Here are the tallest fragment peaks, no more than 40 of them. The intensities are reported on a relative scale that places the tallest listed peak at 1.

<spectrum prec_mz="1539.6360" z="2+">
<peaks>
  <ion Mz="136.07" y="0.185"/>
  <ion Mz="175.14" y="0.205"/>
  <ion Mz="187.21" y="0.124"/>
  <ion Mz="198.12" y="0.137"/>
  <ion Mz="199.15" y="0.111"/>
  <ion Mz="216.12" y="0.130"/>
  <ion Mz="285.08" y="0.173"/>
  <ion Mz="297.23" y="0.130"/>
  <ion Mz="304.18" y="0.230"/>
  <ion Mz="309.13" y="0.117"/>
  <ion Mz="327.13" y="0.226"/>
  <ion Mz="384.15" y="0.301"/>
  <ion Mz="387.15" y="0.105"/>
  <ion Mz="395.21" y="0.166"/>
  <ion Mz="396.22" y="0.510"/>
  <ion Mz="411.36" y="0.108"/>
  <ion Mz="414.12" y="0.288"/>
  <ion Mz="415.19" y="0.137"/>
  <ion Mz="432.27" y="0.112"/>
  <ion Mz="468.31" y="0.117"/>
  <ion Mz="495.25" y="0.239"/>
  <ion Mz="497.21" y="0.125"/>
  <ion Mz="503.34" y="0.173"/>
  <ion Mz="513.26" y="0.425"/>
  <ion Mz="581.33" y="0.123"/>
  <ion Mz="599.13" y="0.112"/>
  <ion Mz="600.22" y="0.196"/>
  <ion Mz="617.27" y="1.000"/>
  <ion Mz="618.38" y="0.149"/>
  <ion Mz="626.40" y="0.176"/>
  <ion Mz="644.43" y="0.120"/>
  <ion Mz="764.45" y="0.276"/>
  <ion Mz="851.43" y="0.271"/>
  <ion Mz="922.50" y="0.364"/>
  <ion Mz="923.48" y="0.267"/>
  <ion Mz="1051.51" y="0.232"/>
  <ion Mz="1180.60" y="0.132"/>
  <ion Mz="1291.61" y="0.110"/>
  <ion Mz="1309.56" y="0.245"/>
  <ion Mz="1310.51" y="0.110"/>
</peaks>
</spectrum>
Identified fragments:
m/z 617.27: y5
m/z 513.26: b5-H2O
m/z 922.50: y8
m/z 414.12: b4-H2O
m/z 764.45: y6
m/z 851.43: y7
m/z 923.48: y8 iso1
m/z 1309.56: y11
m/z 1051.51: y9
m/z 304.18: y2
m/z 327.13: b3-H2O
m/z 175.14: y1
m/z 600.22: y5-NH3
m/z 626.40: b6-H2O
m/z 503.34: a5 or y4-NH3
m/z 618.38: y5 iso1
m/z 1180.60: y10
m/z 644.43: b6
m/z 432.27: b4
m/z 1310.51: y11 iso1
m/z 1291.61: y11-H2O
What it could be:
- ESQSVLIADGDGSEVS(ph)DEEEASFPSEER - tentative
- ESQSVLIADGDGS(ph)EVSDEEEASFPSEER - speculative
From protein: Cyclin-G-associated kinase (Gak, Q99KY4) | Organism: Mus musculus | Precursor neutral mass: 3077.257 Da

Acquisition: Sample species: Mus musculus. The instrument in this experiment was Orbitrap Fusion Lumos. Fragment tolerance: 0.5 m/z.